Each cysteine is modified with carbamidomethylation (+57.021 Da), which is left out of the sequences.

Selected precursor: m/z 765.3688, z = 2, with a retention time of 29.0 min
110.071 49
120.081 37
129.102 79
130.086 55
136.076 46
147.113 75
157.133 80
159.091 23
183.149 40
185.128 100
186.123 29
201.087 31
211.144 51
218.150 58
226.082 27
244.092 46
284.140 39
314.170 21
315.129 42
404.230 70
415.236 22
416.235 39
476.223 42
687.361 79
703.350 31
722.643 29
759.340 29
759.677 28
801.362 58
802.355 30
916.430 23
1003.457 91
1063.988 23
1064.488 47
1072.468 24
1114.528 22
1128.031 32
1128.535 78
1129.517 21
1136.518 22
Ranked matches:
  IAENVSDNPWWAK	99%
Mods: none
Chemical formula: C70H100N18O21
Monoisotopic mass: 1528.7310 Da
Bond coverage: 8 of 12
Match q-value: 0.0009
Protein's organism: Plasmodium falciparum
Measured neutral mass: 1528.723 Da
Order not shown by the fragments: I1-A2, N4-V5, D7-N8, P9-W10
Matched peaks:
147.11  y1
218.15  y2
404.23  y3
687.36  y5
916.43  y7
1003.46  y8
185.13  b2
314.17  b3
129.10  y1-18
130.09  y1-17
157.13  a2
315.13  int AEN
159.09  imm W

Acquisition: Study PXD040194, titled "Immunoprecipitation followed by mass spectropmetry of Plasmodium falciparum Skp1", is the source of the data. Sample species: Plasmodium falciparum 3D7. Proteolysis: trypsin. Instrument: Q Exactive HF, HCD.